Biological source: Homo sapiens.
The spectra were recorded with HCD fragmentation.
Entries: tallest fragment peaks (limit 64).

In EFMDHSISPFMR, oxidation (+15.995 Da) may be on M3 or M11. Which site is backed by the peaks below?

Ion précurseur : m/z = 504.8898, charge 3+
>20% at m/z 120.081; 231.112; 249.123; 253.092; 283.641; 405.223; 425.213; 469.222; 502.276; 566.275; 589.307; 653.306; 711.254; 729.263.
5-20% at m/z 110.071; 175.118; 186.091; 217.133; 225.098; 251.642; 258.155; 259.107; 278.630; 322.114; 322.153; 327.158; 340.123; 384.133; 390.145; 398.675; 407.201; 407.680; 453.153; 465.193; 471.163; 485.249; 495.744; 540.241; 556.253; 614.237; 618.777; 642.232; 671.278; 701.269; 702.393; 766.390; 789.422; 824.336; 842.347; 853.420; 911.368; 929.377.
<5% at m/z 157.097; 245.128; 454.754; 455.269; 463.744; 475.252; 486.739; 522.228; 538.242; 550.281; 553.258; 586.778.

So it is M11: EFMDHSISPFM(ox)R. On the basis of y4(2+) at 283.641, y4 at 566.275 and y5 at 653.306, the site that fits is M11, not M3.

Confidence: 99%
Explained peaks: y1 175.12, y2 322.15, y3 469.22, y4 566.28, y4(2+) 283.64, y5 653.31, y5(2+) 327.16, y6 766.39, y7 853.42, y8(2+) 495.74, y9(2+) 553.26, y10(2+) 618.78, y2-64 258.16, y3-64 405.22, y4-64 502.28, y4-64(2+) 251.64, y5-64 589.31, y6-64 702.39, y7-64 789.42, y8-64(2+) 463.74, y8-18(2+) 486.74, y10-64(2+) 586.78, b2-18 259.11, b3-18 390.15, b5-18 642.23, b6-18 729.26, b7-18 842.35, b8-18 929.38, b8-18(2+) 465.19, a2 249.12, PF-28 internal 217.13, HS internal 225.10, PF internal 245.13, DH internal 253.09, DHS-18 internal 322.11, DHS internal 340.12, MDH internal 384.13, HSIS internal 425.21, MDHS internal 471.16, Imm-H 110.07, Imm-F 120.08